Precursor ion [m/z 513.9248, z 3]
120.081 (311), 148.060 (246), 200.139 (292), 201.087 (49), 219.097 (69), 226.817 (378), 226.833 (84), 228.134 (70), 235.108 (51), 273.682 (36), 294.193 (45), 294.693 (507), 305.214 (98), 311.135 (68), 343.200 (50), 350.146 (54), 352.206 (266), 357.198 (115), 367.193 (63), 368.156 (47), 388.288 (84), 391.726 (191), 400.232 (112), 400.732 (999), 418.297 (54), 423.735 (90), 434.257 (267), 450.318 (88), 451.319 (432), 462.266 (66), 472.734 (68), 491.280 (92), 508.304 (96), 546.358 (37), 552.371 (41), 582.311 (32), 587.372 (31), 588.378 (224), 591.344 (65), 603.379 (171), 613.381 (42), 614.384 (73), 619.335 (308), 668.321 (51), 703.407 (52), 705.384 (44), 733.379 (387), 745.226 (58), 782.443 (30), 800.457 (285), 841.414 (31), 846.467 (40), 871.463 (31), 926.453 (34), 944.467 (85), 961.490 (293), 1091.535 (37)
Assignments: 148.060 [y1]; 219.097 [y2]; 434.257 [b1]; 491.280 [b2]; 619.335 [b3]; 733.379 [b4]; 846.467 [b5]; 961.490 [b6]; 201.087 [y2-H2O]; 944.467 [b6-NH3]; 1091.535 [b7-NH3]; 591.344 [a3]; 705.384 [a4]; 120.081 [immonium F]; 305.214 [tag ion]
Candidate: [TMTpro]-EGQNLDFVGGAE
Certainty: 0.99
Mods: a TMTpro tag on the N-terminus
Monoisotopic mass: 1538.7537 Da
Intensity explained: 30%
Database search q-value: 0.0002
Neutral mass: 1538.753 Da

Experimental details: Enzymatic digestion was performed using trypsin. What were the spectra measured on? Orbitrap Fusion Lumos.